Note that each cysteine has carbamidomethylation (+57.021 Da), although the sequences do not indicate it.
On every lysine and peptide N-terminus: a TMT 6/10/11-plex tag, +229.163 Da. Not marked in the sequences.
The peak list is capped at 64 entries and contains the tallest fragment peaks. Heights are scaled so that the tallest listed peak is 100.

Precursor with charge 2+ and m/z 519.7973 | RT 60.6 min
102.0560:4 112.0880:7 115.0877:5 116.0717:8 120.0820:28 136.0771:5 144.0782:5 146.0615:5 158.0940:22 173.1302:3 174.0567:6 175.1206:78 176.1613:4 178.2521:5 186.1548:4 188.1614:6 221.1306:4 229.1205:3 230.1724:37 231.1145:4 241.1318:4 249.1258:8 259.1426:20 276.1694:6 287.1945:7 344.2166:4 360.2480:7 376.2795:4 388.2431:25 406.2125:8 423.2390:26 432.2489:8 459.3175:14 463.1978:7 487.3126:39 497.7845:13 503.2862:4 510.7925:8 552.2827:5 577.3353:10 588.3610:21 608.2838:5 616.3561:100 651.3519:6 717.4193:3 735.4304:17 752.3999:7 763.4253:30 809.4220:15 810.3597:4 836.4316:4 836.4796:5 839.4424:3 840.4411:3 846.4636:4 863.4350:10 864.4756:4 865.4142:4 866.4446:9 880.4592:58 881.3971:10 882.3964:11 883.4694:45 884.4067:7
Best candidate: GTVEFTR (99%)
Elemental formula: C43[13C]4H76N11[15N]O14
Share of listed intensity explained: 65%
Bonds covered: 6 of 6
Source protein: Nudix hydrolase domain-containing protein (Dhaf_3823, B8FRS9)
Position in protein: 108-114
Species: Desulfitobacterium hafniense
Observed mass: 1037.580 Da
Peak labels:
- 616.3561: b4
- 175.1206: y1
- 487.3126: b3
- 230.1724: whole tag
- 763.4253: b5
- 120.0820: imm F
- 423.2390: y3
- 388.2431: b2
- 158.0940: y1-NH3
- 588.3610: a4
- 259.1426: y2-NH3
- 735.4304: a5
- 459.3175: a3
- 249.1258: int(FT)
- 510.7925: parent-H2O++
- 406.2125: y3-NH3
- 360.2480: a2
- 112.0880: imm R-NH3
- 752.3999: y6
- 287.1945: b1
- 651.3519: y5
- 276.1694: y2
- 552.2827: y4
- 836.4796: a6
- 102.0560: imm E
- 864.4756: b6
- 221.1306: int(FT-CO)
- 231.1145: int(FT-H2O)
- 846.4636: b6-H2O
- 229.1205: int(VE)

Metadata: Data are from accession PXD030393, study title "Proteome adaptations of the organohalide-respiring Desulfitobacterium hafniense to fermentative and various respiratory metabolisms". The sample is from Desulfitobacterium hafniense DCB-2. Experimental condition: strain: DCB-2; material: cells; extract: OFF-Gel peptide fraction; fraction: 07. Digestion enzyme: trypsin. How were the spectra acquired? On Orbitrap Fusion Lumos, using HCD.